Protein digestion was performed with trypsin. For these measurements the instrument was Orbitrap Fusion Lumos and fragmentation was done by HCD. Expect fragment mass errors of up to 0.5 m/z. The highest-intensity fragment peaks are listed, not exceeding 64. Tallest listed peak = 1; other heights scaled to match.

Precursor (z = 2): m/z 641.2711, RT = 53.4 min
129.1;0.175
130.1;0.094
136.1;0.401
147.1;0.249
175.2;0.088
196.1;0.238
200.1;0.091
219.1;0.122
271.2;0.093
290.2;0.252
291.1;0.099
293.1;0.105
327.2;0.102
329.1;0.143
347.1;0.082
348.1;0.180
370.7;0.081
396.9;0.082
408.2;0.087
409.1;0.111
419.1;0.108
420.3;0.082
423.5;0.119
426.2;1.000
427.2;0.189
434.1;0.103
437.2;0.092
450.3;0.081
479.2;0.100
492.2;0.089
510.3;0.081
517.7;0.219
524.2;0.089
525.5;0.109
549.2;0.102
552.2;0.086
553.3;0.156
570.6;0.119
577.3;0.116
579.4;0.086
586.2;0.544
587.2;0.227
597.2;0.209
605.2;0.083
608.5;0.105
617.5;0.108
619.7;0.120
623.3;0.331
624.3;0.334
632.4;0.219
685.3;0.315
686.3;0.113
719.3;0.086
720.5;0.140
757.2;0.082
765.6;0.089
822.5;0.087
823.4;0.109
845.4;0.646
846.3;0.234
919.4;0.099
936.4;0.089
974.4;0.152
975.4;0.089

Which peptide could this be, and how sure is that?
  GSYEC[Carbamidomethyl]VC[Carbamidomethyl]PPGR (99%)

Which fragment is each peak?
  426.2 y4
  845.4 y7
  586.2 y5
  136.1 imm Y
  685.3 y6
  846.3 y7+i
  587.2 y5+i
  632.4 p-H2O²⁺
  597.2 b5
  427.2 y4+i
  974.4 y8
  329.1 y3
  686.3 y6+i
  409.1 a4
  419.1 b4-H2O
  437.2 b4
  975.4 y8+i
  175.2 y1
  408.2 y4-H2O